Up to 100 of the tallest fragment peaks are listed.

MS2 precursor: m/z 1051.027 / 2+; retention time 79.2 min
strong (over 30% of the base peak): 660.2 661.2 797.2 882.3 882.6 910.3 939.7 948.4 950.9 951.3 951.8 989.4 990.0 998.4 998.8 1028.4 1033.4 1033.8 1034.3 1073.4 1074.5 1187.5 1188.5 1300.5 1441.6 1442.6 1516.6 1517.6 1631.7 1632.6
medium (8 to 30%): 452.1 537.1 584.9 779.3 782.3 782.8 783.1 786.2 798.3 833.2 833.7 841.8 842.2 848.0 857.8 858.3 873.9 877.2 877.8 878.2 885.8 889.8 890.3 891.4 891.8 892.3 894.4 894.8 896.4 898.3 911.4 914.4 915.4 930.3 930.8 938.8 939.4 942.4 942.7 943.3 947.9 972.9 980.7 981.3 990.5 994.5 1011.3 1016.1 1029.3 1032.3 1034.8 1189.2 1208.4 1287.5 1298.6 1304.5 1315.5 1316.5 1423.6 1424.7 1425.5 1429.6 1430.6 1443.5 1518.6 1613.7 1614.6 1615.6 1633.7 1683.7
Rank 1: LSIGVDSNQNYLHPGSVLTS, 0.99
Molecular formula: C91H145N25O32
Explained intensity: 46%
Bond coverage: 13 of 19
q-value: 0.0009
Measured neutral mass: 2100.039 Da
Stretches of unproven order: G4-V5, P14-T19
Peak annotations: 452.1 = b5-H2O; 660.2 = y7; 661.2 = y7 M+1; 786.2 = b8; 797.2 = y8; 798.3 = y8 M+1; 894.4 = y17^2+; 896.4 = b9-H2O; 910.3 = y9; 911.4 = y9 M+1; 914.4 = b9; 950.9 = y18^2+; 994.5 = y19^2+; 998.4 = b19^2+; 1011.3 = b10-NH3; 1028.4 = b10; 1029.3 = b10 M+1; 1073.4 = y10; 1074.5 = y10 M+1; 1187.5 = y11; 1188.5 = y11 M+1; 1287.5 = b12-NH3; 1304.5 = b12; 1315.5 = y12; 1316.5 = y12 M+1; 1423.6 = b13-H2O; 1424.7 = b13-H2O M+1; 1429.6 = y13; 1430.6 = y13 M+1; 1441.6 = b13; 1442.6 = b13 M+1; 1516.6 = y14; 1517.6 = y14 M+1; 1613.7 = y15-H2O; 1614.6 = y15-NH3; 1615.6 = y15-NH3 M+1; 1631.7 = y15; 1632.6 = y15 M+1

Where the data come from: Sampled organism(s): Rhizobium cf. leguminosarum. Sample conditions: material: whole cell lysate; treatment: sulfoquinovose. Proteolysis was carried out with trypsin. The instrument was LTQ Orbitrap Elite, and the fragmentation method was CID. Low-resolution MS/MS; allow 0.5 m/z on fragment masses.